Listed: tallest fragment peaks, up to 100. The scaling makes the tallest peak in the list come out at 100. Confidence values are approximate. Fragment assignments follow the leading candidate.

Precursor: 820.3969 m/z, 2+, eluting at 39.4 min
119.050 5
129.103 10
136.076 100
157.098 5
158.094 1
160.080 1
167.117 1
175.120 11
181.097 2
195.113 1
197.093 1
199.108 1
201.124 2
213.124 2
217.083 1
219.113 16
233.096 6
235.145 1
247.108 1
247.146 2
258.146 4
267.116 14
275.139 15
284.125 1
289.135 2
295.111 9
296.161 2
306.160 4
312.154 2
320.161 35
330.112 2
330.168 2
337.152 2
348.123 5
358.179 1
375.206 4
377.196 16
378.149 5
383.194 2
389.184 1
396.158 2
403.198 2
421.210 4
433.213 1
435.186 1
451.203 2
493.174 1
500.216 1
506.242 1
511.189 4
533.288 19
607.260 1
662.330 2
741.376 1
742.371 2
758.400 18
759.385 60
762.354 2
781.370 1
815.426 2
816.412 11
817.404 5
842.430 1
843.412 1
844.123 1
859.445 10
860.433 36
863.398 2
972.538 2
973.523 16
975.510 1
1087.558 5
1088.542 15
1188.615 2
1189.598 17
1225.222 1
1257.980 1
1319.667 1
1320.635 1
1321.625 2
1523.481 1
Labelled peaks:
129.103,a(2)
136.076,imm. Y
157.098,b(2)
158.094,y(1)-NH3
175.120,y(1)
181.097,int TP-H2O
199.108,int TP
217.083,int TD
233.096,int MT
267.116,int YM-CO
284.125,int PQ[+0.9840]G
289.135,y(2)-NH3
295.111,int YM
306.160,y(2)
312.154,int TDI-H2O
320.161,b(3)
330.112,int MTD-H2O
330.168,int TDI
348.123,int MTD
377.196,y(3)
378.149,int YMT-H2O
383.194,int PQ[+0.9840]GV
396.158,int YMT
451.203,b(4)
511.189,int YMTD
533.288,y(5)
662.330,y(6)
759.385,y(7)
762.354,b(7)-H2O
842.430,y(8)-H2O
843.412,y(8)-NH3
860.433,y(8)
863.398,b(8)-H2O
973.523,y(9)
1088.542,y(10)
1189.598,y(11)
1320.635,y(12)
Top candidate: GVYMTDITPQ[+0.9840]GVAMR
Estimated confidence: 0.99
Modifications: deamidation on Q10; Molecular formula: C70H114N18O23S2; Precursor mass error: +2.9 ppm; Residues the ladder does not order: G1-V2, G11-V12

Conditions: Sampled organism(s): Homo sapiens. Digested with trypsin. The experiment used HCD for fragmentation.